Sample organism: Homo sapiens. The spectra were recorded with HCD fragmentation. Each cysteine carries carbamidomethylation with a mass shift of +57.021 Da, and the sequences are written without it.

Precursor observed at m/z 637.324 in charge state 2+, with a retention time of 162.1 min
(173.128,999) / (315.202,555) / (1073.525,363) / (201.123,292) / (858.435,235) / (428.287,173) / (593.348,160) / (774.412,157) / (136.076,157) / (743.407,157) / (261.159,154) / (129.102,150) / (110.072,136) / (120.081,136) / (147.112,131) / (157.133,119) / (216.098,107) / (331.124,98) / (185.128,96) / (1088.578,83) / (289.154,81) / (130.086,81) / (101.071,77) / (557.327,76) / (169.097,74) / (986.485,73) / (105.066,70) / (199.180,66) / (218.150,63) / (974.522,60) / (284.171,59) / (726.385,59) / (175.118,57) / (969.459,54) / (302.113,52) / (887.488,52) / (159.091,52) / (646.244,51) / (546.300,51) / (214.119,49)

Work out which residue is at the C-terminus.
Lysine (K).

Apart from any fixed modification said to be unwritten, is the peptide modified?
No modification to report.

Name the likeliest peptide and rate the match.
SLSQDWELPAK
Probability correct: 0.99
Alternatives: none in contention

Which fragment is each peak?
{"101.071": "Q immonium", "129.102": "y1-H2O", "130.086": "y1-NH3", "147.112": "y1", "159.091": "W immonium", "169.097": "internal-PA", "173.128": "a2", "201.123": "b2", "216.098": "internal-SQ", "218.150": "y2", "302.113": "internal-DW", "315.202": "y3", "331.124": "internal-SQD", "428.287": "y4", "557.327": "y5", "726.385": "y6-NH3", "743.407": "y6", "858.435": "y7", "969.459": "y8-NH3", "986.485": "y8", "1073.525": "y9"}

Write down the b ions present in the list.
b2.

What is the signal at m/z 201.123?
The ion b2 gives the peak at m/z 201.123; it corresponds to the first 2 residues (SL), charge 1+.

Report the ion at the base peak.
Assignment for m/z 173.128: a2, i.e. the first 2 residues (SL), charge 1+, minus CO.

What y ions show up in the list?
y1, y2, y3, y4, y5, y6, y7, y8 and y9.